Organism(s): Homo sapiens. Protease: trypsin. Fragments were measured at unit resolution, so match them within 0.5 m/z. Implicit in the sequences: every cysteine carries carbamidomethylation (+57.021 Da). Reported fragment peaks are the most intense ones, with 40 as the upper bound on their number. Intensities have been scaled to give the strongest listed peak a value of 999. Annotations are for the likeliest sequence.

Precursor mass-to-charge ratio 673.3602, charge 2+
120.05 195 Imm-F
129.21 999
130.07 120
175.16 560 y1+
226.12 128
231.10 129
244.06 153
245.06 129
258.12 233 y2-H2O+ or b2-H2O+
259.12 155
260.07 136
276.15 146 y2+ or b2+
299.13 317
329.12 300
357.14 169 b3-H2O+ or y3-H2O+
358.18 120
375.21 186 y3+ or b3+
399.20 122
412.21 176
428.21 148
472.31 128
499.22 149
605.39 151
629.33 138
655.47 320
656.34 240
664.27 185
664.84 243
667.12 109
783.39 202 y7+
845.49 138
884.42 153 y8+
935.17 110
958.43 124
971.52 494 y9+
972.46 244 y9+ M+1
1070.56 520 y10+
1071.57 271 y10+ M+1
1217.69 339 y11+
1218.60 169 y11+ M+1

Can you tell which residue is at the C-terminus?
R = arginine.

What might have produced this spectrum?
KFVSTTYSGVTR
Chance of being right: 99%